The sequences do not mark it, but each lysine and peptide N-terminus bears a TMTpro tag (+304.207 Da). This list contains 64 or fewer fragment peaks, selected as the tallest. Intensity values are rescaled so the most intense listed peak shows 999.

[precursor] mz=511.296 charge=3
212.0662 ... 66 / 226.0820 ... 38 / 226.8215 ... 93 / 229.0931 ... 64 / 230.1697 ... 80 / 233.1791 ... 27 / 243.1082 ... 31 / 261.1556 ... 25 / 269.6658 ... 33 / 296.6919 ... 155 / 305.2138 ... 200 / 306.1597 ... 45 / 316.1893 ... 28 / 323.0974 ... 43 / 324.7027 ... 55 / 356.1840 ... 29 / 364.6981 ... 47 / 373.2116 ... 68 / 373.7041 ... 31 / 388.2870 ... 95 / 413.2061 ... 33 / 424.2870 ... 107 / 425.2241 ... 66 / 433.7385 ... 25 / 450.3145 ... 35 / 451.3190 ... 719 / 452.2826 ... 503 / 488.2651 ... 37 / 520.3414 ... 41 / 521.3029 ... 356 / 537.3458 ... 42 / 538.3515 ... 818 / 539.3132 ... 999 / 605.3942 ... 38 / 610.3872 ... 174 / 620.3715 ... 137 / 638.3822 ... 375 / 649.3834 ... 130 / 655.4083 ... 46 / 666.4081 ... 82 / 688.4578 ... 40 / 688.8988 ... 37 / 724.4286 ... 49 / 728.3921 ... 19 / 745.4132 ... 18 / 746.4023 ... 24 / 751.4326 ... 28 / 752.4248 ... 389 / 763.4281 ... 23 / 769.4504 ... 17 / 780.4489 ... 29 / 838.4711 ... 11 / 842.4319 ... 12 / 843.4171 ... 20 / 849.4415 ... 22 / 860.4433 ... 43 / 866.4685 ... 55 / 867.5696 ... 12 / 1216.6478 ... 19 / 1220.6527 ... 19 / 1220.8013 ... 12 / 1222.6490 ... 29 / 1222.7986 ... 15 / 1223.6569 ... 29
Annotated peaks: 451.32: y1, 538.35: y2, 666.41: y3, 780.45: y4, 452.28: b1, 539.31: b2, 638.38: b3, 752.42: b4, 866.47: b5, 520.34: y2-H2O, 649.38: y3-NH3, 324.70: y3-H2O 2+, 763.43: y4-NH3, 521.30: b2-H2O, 620.37: b3-H2O, 849.44: b5-NH3, 424.29: a1, 610.39: a3, 724.43: a4, 838.47: a5, 229.09: int NN, 243.11: int NQ, 305.21: whole tag
ID: FSVNNQSK
Conf.: 99%
Modifications: only the fixed ones
Backbone bonds with an ion: 7 of 7
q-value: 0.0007
Protein match: Outer membrane protein beta-barrel domain-containing protein (Bd1946, Q6MLR1)
Location: 126-133
Stretches of unproven order: none

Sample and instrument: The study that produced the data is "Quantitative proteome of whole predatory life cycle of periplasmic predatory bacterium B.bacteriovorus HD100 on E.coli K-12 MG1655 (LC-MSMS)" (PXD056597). Origin (species): Bdellovibrio bacteriovorus HD100. Conditions of this sample: strain: HD100 and K-12 MG1655; material: cell pellet; genotype: wild type; medium: Ca/HEPES buffer. Protease for the digest: trypsin. Acquired on Orbitrap Fusion Lumos.